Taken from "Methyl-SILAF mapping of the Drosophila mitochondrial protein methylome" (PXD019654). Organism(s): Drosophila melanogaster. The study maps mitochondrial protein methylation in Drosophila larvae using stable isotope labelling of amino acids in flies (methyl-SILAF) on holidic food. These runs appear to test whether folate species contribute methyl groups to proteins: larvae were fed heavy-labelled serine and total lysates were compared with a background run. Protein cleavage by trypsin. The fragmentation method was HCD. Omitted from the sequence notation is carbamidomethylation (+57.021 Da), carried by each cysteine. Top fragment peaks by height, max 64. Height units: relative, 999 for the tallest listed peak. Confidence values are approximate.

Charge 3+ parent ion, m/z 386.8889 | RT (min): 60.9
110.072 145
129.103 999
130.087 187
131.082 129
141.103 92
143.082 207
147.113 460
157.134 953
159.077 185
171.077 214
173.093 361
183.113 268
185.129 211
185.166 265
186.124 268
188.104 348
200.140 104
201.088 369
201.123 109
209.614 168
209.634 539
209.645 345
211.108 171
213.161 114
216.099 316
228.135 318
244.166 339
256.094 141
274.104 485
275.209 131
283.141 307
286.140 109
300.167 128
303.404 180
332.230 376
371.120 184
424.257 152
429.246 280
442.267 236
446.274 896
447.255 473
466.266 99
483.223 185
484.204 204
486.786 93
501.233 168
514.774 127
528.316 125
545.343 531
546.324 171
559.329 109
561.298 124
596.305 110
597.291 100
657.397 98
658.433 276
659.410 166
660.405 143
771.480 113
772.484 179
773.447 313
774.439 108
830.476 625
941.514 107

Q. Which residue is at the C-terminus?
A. The residue is lysine (K).

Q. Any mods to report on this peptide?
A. No.

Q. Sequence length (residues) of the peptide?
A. Residues: 11.

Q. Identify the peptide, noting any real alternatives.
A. INTGDLVNGKK
Conf.: 0.99

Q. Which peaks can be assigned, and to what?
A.
y1-H2O+	129.103
y1-NH3+	130.087
y1+	147.113
a2+	200.140
b2-NH3+	211.108
b2+	228.135
internal TGD-H2O	256.094
internal TGD	274.104
y2+	275.209
internal GDL	286.140
internal NGK	300.167
y3+	332.230
y4-NH3+	429.246
y4+	446.274
y9++	466.266
b5-H2O+	483.223
b5-NH3+	484.204
b5+	501.233
y10-NH3++	514.774
y5-NH3+	528.316
y5+	545.343
b6-H2O+	596.305
b6-NH3+	597.291
y6+	658.433
y7+	773.447
y8+	830.476

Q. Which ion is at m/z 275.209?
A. m/z 275.209 is assigned as y2+, that is, the last 2 residues (KK), charge 1+.